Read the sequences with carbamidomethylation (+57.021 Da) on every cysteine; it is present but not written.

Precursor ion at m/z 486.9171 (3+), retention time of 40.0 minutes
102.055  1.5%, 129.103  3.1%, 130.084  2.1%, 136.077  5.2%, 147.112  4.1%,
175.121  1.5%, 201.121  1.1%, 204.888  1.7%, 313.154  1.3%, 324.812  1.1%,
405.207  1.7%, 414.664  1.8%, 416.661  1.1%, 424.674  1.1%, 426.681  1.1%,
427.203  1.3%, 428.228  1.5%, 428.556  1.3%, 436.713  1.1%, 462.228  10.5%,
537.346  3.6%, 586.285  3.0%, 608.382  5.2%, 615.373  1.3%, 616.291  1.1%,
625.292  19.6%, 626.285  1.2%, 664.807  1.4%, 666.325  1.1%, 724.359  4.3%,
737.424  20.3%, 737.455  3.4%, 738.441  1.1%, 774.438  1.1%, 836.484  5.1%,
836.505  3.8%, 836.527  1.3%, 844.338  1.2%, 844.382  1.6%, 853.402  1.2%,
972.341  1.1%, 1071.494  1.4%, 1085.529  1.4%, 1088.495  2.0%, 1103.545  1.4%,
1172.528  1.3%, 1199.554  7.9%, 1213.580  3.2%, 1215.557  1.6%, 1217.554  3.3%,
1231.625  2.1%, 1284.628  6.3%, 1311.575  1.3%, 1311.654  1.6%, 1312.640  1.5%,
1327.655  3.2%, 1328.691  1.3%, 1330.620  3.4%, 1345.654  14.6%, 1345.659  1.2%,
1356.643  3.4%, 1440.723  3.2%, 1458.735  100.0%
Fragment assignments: 147.112 y1 +K; 615.373 y5; 1103.545 y9; 1231.625 y10 +Q; 1345.659 y11 +N; 844.382 b7; 1071.494 b9 +VQ; 1199.554 b10 +Q; 1312.640 b11 +L; 129.103 y1-H2O; 1085.529 y9-H2O; 1327.655 y11-H2O; 1458.735 p
Ranking:
- LNQAHLEVQQLK with a potassium ion in place of a proton (+37.956 Da) (unlocalised)	low, 40%
Observed mass: 1457.729 Da

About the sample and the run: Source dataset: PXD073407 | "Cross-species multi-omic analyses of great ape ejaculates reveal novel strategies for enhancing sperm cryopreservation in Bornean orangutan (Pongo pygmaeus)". Species listed for the study: Pan troglodytes and Pongo pygmaeus. Sample conditions: material: sperm cells. Protein digestion was performed with trypsin. Analysis was carried out on Orbitrap Fusion.